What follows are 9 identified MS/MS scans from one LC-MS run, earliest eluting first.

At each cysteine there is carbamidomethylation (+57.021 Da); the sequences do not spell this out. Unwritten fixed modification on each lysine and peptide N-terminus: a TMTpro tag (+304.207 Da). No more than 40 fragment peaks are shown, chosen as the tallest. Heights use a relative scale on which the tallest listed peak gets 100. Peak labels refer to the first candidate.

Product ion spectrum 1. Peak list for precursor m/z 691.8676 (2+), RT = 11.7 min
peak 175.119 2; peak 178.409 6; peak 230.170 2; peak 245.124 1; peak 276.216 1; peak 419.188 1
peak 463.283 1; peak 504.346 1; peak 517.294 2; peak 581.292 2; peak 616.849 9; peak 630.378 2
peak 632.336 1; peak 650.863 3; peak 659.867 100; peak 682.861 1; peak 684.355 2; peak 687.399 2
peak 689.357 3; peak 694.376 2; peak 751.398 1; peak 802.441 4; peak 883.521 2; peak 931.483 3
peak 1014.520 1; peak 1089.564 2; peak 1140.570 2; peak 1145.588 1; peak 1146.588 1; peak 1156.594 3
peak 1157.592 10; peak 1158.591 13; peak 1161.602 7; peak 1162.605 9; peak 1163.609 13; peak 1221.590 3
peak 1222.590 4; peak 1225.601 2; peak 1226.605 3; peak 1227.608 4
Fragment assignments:
y(1) +R: 175.119
y(6): 632.336
y(7) +G: 689.357
y(8) +I: 802.441
y(9) +E: 931.483
b(2) +M(ox)E: 581.292
b(3) +I: 694.376
b(4) +G: 751.398
y(2)-NH3: 245.124
y(4)-NH3: 419.188
b(2)-CH4SO: 517.294
b(3)-CH4SO: 630.378
b(4)-CH4SO: 687.399
b(6)-CH4SO: 883.521
precursor-CH4SO^2+: 659.867
precursor-H2O^2+: 682.861
Proposed sequence: M(ox)EIGPVSSSR - highly likely, 90%
Mods: oxidation on M1
Cleavages seen: 5 of 9

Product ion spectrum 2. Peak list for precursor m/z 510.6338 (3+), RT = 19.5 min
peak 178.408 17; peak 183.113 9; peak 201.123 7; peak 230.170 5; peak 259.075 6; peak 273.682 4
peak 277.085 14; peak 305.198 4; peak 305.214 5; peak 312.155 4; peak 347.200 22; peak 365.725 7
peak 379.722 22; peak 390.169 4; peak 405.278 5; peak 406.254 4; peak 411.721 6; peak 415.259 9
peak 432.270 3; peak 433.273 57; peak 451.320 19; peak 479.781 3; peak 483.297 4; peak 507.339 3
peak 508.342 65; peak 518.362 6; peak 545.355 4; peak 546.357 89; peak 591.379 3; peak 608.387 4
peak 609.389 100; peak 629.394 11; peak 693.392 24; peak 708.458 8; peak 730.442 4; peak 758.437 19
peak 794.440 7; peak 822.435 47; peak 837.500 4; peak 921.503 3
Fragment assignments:
y(1) +K: 451.320
y(2) +G: 508.342
y(3) +T: 609.389
y(3)^2+: 305.198
y(4) +V: 708.458
y(5) +E: 837.500
b(1) +Q: 433.273
b(2) +L: 546.357
b(3) +M(ox): 693.392
b(4) +E: 822.435
b(5) +V: 921.503
y(3)-H2O: 591.379
b(3)-CH4SO: 629.394
b(4)-CH4SO: 758.437
a(1): 405.278
a(2): 518.362
a(4): 794.440
internal VT-H2O: 183.113
internal VT: 201.123
internal M(ox)E-H2O: 259.075
internal M(ox)E: 277.085
internal LM(ox)E: 390.169
cleaved tag: 305.214
Proposed sequence: QLM(ox)EVTGK - almost certain, 99%
Mods: oxidation on M3
Cleavages seen: 7 of 7

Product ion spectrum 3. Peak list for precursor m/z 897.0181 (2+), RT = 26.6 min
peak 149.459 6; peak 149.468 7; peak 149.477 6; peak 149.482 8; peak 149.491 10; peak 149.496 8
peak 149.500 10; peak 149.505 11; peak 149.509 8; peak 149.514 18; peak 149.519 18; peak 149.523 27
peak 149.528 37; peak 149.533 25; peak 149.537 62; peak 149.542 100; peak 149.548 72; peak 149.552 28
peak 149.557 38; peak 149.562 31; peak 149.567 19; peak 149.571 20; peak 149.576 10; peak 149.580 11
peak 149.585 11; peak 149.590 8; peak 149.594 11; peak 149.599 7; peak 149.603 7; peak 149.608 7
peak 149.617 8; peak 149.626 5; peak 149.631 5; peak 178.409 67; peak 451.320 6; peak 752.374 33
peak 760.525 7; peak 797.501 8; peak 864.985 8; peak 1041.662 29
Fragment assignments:
y(1) +K: 451.320
y(4) +PLV: 760.525
y(7) +PPS: 1041.662
b(5): 752.374
Proposed sequence: TSSGDPPSPLVK - highly likely, 90%
Mods: only the fixed ones
Cleavages seen: 3 of 11

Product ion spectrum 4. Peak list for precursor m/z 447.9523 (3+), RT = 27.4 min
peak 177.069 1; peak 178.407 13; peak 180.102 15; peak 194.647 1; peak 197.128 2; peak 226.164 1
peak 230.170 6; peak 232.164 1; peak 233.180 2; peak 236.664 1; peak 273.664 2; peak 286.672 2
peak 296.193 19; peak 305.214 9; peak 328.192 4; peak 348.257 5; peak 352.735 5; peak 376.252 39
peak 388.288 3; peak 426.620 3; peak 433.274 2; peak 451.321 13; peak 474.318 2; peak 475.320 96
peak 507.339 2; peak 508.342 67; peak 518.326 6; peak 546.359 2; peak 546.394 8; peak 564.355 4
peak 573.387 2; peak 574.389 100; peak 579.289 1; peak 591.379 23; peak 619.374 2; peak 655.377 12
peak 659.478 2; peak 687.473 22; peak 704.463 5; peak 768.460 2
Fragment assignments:
y(1) +K: 451.321
y(1)^2+: 226.164
y(2) +G: 508.342
y(3) +M(ox): 655.377
y(3)^2+: 328.192
y(4) +L: 768.460
b(1) +A: 376.252
b(2) +V: 475.320
b(3) +V: 574.389
b(4) +L: 687.473
y(3)-CH4SO: 591.379
y(3)-CH4SO^2+: 296.193
y(4)-CH4SO: 704.463
a(1): 348.257
a(3): 546.394
a(4): 659.478
precursor-CH4SO^3+: 426.620
cleaved tag: 305.214
Proposed sequence: AVVLM(ox)GK - almost certain, 99%
Mods: oxidation on M5
Cleavages seen: 6 of 6

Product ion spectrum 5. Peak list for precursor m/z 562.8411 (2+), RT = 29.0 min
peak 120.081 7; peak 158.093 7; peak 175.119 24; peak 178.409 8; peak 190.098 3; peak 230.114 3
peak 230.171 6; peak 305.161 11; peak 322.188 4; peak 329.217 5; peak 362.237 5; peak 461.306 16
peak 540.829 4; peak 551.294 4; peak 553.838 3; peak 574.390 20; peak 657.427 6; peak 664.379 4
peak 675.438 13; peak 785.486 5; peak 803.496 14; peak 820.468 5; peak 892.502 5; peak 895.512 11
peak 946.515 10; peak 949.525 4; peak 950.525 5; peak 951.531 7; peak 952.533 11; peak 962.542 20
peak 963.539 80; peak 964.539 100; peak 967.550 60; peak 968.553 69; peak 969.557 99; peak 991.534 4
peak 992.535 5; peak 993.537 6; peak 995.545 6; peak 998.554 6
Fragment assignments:
y(1) +R: 175.119
y(2) +F: 322.188
y(4) +TQ: 551.294
y(5) +L: 664.379
b(1) +G: 362.237
b(2) +V: 461.306
b(3) +L: 574.390
b(4) +T: 675.438
b(5) +Q: 803.496
y(1)-NH3: 158.093
y(2)-NH3: 305.161
b(4)-H2O: 657.427
b(5)-H2O: 785.486
precursor-H2O^2+: 553.838
immonium F: 120.081
Proposed sequence: GVLTQFR - almost certain, 99%
Mods: only the fixed ones
Cleavages seen: 6 of 6

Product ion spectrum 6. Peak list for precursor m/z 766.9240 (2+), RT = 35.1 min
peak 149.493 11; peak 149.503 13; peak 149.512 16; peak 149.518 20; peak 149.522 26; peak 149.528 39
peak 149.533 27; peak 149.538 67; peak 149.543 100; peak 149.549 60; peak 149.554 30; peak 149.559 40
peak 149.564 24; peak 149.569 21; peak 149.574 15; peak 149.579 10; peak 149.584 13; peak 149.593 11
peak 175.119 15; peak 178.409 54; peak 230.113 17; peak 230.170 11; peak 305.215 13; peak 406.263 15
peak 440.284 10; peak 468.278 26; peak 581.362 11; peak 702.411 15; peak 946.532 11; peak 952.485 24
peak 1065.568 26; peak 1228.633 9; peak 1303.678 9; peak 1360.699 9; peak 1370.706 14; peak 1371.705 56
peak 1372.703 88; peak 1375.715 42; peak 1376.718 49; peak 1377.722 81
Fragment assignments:
y(1) +R: 175.119
y(9): 952.485
y(10) +I: 1065.568
b(1) +Y: 468.278
b(2) +I: 581.362
a(1): 440.284
cleaved tag: 305.215
Proposed sequence: YITASTFAQAR - highly likely, 90%
Mods: only the fixed ones
Cleavages seen: 3 of 10

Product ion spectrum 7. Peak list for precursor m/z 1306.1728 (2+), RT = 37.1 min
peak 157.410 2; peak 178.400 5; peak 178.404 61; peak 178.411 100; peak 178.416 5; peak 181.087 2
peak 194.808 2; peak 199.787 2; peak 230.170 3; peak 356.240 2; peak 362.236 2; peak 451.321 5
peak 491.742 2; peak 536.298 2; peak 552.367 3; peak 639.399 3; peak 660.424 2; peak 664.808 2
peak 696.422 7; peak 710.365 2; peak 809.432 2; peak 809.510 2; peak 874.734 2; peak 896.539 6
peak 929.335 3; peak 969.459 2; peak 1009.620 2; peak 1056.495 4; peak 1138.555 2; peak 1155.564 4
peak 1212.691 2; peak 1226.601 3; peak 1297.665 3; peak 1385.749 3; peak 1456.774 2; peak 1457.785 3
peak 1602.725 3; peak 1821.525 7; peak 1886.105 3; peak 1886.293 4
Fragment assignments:
y(1) +K: 451.321
y(2) +T: 552.367
y(3) +S: 639.399
y(4) +G: 696.422
y(5) +L: 809.510
y(6) +S: 896.539
y(7) +I: 1009.620
y(11): 1385.749
y(12) +A: 1456.774
b(1) +G: 362.236
b(3) +SS: 536.298
b(5) +SS: 710.365
b(6) +V: 809.432
b(7) +C: 969.459
b(8) +S: 1056.495
b(9) +V: 1155.564
b(10) +A: 1226.601
b(14): 1602.725
precursor-NH3^2+: 1297.665
y(12) 13C: 1457.785
Proposed sequence: GSSSSVCSVASSSDISLGSTK - almost certain, 99%
Mods: only the fixed ones
Cleavages seen: 15 of 20

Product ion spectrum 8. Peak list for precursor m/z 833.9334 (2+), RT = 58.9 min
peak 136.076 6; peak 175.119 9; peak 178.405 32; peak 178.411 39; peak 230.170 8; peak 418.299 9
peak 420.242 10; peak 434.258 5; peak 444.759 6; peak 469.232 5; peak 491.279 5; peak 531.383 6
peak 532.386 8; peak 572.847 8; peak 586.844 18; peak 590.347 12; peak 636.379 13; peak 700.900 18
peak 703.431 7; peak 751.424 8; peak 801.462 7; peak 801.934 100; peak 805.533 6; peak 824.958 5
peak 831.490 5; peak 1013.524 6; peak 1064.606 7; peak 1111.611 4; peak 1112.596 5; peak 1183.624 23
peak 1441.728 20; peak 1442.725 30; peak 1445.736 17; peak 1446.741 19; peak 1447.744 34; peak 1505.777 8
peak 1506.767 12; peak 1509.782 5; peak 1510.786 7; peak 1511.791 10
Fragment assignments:
y(1) +R: 175.119
b(1) +D: 420.242
b(2) +A: 491.279
b(3) +V: 590.347
b(4) +L: 703.431
b(5) +Q: 831.490
y(8)-CH4SO: 1013.524
y(9)-CH4SO: 1112.596
y(10)-CH4SO: 1183.624
precursor-CH4SO^2+: 801.934
immonium Y: 136.076
Proposed sequence: DAVLQGM(ox)FYFR - highly likely, 90%
Mods: oxidation on M7
Cleavages seen: 6 of 10

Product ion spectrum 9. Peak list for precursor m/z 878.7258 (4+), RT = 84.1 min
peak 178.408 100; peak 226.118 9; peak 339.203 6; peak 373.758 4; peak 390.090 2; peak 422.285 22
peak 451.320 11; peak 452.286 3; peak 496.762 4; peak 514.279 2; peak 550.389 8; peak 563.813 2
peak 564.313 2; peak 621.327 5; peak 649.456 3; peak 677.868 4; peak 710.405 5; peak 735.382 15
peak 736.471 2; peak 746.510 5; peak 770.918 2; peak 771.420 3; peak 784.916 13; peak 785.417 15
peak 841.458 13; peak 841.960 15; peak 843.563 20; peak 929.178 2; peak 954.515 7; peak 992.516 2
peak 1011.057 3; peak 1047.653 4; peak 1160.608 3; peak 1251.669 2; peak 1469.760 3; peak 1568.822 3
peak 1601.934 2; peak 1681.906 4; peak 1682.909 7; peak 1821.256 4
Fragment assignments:
y(1) +K: 451.320
y(2) +V: 550.389
y(3) +V: 649.456
y(4) +P: 746.510
y(4)^2+: 373.758
y(5) +P: 843.563
y(5)^2+: 422.285
b(7)^2+: 514.279
b(8)^2+ +V: 563.813
b(9)^2+ +D: 621.327
b(10)^2+ +I: 677.868
b(11) +D: 1469.760
b(11)^2+: 735.382
b(12) +V: 1568.822
b(12)^2+: 784.916
b(13) +L: 1681.906
b(13)^2+: 841.458
internal LPQ: 339.203
internal LPQI: 452.286
b(8)^2+ 13C: 564.313
b(12)^2+ 13C: 785.417
b(13)^2+ 13C: 841.960
b(13) 13C: 1682.909
Proposed sequence: VNGEVSHVDIDVLPQIICCSEPPVVK - highly likely, 90%
Mods: only the fixed ones
Cleavages seen: 12 of 25

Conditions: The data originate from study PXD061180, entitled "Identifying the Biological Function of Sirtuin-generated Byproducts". Material from Homo sapiens was analysed. The sample: strain: HCT116; material: cell lysate; extract: soluble fraction after 48-58 °C heat gradient; multiplexed treatments: water control, O-acetyl-ADP-ribose, ADP-ribose, nicotinamide, NAD, AMP (1 mM each). The protein sample was treated with trypsin for digestion. Fragmentation by HCD; spectra measured on Orbitrap Fusion Lumos.